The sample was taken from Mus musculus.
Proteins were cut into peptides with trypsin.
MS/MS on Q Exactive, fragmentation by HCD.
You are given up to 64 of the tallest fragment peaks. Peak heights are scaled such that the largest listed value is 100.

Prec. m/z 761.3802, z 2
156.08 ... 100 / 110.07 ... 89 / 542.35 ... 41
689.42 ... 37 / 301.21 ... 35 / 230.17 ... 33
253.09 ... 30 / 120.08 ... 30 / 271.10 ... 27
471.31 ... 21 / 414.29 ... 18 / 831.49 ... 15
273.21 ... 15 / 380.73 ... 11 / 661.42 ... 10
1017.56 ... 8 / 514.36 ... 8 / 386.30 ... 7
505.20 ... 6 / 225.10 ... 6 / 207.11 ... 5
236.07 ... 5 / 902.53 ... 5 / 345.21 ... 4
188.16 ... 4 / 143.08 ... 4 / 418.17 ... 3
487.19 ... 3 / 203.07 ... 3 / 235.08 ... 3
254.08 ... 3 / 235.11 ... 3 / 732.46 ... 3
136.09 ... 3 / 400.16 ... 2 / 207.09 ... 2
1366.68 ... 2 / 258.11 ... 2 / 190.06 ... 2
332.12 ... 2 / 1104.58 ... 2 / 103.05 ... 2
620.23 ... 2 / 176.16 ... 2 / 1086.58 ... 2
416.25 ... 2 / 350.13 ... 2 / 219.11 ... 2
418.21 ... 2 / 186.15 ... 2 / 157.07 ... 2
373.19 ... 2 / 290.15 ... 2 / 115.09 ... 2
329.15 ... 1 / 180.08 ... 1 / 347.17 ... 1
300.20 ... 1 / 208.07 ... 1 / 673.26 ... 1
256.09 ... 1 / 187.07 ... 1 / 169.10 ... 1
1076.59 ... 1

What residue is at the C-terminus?
H = histidine.

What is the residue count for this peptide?
13 amino acid residues.

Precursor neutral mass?
The calculation (m/z − 1.00728) × 2 returns 1520.746 Da.

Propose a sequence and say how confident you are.
[+229.1629]-AIGAFAAADSFDH (confidence 0.99)

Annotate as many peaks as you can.
156.08 = y1+, 110.07 = immonium H, 542.35 = b4+, 689.42 = b5+, 301.21 = b1+, 230.17 = tag ion, 253.09 = y2-H2O+, 120.08 = immonium F, 271.10 = y2+, 471.31 = b3+, 414.29 = b2+, 831.49 = b7+, 273.21 = a1+, 661.42 = a5+, 1017.56 = b9+, 514.36 = a4+, 386.30 = a2+, 505.20 = y4+, 207.11 = internal SF-CO, 902.53 = b8+, 143.08 = internal AA, 418.17 = y3+, 487.19 = y4-H2O+, 203.07 = internal DS, 235.11 = internal SF, 400.16 = y3-H2O+, 1366.68 = b12+, 258.11 = internal AAD, 332.12 = internal DSF-H2O, 1104.58 = b10+, 620.23 = y5+, 1086.58 = b10-H2O+, 350.13 = internal DSF, 219.11 = internal AF, 290.15 = internal AFA, 115.09 = internal AA-CO, 329.15 = internal AAAD, 347.17 = internal GAFA, 673.26 = y6-H2O+, 187.07 = internal AD, 1076.59 = a10+

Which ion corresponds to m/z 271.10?
m/z 271.10 is labelled y2+, which refers to the last 2 residues (DH), charge 1+.